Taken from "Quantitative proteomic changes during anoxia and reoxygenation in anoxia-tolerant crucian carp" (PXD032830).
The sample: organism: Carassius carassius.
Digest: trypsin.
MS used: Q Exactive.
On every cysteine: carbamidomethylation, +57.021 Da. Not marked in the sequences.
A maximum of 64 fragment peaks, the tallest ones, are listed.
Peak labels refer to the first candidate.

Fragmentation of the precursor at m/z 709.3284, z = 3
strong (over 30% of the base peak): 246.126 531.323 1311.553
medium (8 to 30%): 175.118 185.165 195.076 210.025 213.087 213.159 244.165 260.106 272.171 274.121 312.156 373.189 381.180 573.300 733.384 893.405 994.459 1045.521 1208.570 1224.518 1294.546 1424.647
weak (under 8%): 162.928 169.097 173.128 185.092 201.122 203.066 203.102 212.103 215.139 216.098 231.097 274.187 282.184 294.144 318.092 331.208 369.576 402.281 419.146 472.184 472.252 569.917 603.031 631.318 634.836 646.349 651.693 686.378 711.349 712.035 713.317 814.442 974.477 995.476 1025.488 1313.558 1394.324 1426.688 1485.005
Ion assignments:
- y11+, 1311.553
- internal CI-CO, 246.126
- y4+, 531.323
- internal IV-CO, 185.165
- b2-H2O+, 213.087
- y8+, 994.459
- internal CI, 274.121
- y7+, 893.405
- y6+, 733.384
- internal IV, 213.159
- y10+, 1224.518
- y1+, 175.118
- internal VCI, 373.189
- b3-H2O+, 312.156
- internal VC, 260.106
- b2+, 231.097
- internal TV, 201.122
- b4-H2O+, 472.184
- y5+, 646.349
- y3+, 402.281
- internal SDD, 318.092
- a2+, 203.102
- internal SD, 203.066
- internal TV-CO, 173.128
- y2+, 274.187
Possible identities: {"ETVCIVLSDDTCSDEKVR": 0.99}
Formula: C85H144N24O35S2 | Calculated monoisotopic mass: 2124.9667 Da | Bond coverage: 11 of 17 | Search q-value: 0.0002 | Measured neutral mass: 2124.963 Da | Order not fixed by the main ion series: E1-T2, V3-L7